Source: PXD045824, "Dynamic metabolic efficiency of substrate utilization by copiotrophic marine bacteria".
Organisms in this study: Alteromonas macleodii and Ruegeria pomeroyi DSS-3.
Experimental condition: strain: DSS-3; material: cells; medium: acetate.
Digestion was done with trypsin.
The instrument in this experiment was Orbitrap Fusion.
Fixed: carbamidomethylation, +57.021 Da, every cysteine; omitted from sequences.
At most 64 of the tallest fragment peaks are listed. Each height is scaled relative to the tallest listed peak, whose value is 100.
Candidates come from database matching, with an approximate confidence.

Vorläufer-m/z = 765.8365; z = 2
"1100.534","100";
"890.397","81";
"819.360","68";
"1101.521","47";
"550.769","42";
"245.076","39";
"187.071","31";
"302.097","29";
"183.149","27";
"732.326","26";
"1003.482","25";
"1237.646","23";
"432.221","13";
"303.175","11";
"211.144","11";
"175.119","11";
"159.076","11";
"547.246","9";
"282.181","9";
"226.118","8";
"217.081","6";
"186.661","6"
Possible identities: {"GEDEPIASNADEAGR": "99%"}
Formula: C60H95N19O28; Mass error: -0.6 ppm; Intensity explained: 87%; Bonds covered: 11 of 14; Observed mass: 1529.658 Da; Residues the ladder does not order: G1-E2, N9-A10, A13-G14
What each peak is: 159.08 = a2, 175.12 = y1, 183.15 = internal PI-CO, 187.07 = b2, 211.14 = internal PI, 217.08 = internal ED-CO, 245.08 = internal ED, 282.18 = internal PIA, 302.10 = b3, 303.18 = y3, 432.22 = y4, 547.25 = y5, 550.77 = y11++, 732.33 = y7, 819.36 = y8, 890.40 = y9, 1003.48 = y10, 1100.53 = y11